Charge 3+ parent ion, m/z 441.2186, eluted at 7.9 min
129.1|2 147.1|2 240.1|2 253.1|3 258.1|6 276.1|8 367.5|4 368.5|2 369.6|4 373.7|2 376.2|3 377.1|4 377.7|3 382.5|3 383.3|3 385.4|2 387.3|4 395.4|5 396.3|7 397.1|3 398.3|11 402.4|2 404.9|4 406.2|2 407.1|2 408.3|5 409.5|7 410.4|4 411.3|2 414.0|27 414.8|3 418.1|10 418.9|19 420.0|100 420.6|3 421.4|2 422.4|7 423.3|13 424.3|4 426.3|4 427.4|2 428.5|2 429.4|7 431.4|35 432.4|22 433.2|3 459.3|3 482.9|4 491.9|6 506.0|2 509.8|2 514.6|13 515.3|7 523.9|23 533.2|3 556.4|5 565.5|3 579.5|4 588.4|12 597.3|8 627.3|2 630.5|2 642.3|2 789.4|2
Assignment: ERVEQM[Oxidation]KEEK (99%)
Modified residues: oxidation on M6
Calculated monoisotopic mass: 1320.6344 Da
Backbone bonds with an ion: 6 of 9
Protein match: Inner centromere protein (INCENP, Q9NQS7)
Protein positions: 586-595
Measured neutral mass: 1320.634 Da
Residues whose order the peaks leave open: R2-Q5
Annotated peaks:
276.1 y2
533.2 y4
398.3 y9^3+
642.3 b5
789.4 b6
459.3 b7^2+
523.9 b8^2+
588.4 b9^2+

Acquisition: Sample organism: Homo sapiens. Experimental condition: strain: HEK293T; material: cells; treatment: bait: MALAT1-targeting guide RNA; method: CARPID proximity labelling, LC-MS/MS. Protein cleavage by trypsin. Fragment tolerance: 0.5 m/z.